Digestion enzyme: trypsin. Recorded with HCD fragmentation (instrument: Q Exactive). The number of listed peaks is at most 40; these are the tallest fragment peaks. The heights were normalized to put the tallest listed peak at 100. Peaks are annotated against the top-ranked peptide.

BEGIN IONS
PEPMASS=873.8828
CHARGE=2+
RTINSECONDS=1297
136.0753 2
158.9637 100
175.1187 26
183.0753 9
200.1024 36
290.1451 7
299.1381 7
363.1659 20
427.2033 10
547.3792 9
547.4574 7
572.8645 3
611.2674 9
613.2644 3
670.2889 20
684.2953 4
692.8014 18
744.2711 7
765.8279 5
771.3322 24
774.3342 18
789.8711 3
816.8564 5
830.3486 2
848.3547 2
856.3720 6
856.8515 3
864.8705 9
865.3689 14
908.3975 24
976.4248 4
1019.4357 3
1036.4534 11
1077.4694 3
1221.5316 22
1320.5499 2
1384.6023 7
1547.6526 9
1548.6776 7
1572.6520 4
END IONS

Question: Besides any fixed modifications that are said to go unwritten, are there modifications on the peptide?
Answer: No, there is none to report.

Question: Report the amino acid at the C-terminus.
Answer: Arginine (R).

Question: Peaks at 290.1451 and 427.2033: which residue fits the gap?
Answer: The gap is 137.0582, which matches histidine (H), residue mass 137.0589.

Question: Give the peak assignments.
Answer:
175.1187	y1 +R
290.1451	y2 +D
427.2033	y3 +H
613.2644	y5 +GE
670.2889	y6 +G
771.3322	y7 +T
908.3975	y8 +H
1036.4534	y9 +Q
1221.5316	y11 +GQ
611.2674	y11^2
1384.6023	y12 +Y
692.8014	y12^2
1547.6526	y13 +Y
774.3342	y13^2
200.1024	b2 +AQ
363.1659	b3 +Y
976.4248	b8
1077.4694	b9 +T
1320.5499	b12 +GGE
1572.6520	b14 +HD
1019.4357	y9-17
684.2953	y12-17^2
765.8279	y13-17^2
183.0753	b2-17
864.8705	prec-18^2
865.3689	prec-17^2
136.0753	immonium Y

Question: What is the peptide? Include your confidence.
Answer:
1) AQYYGQQHTGGEHDR 99%

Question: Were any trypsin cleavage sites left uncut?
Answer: No missed sites.

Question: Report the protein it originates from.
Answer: Oleosin 18.5 kDa (At4g25140, P29525), residues 149 to 163 (not unique: other genes encoding it, 1).

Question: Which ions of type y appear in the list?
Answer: y1, y2, y3, y5, y6, y7, y8, y9, y11, y12 and y13.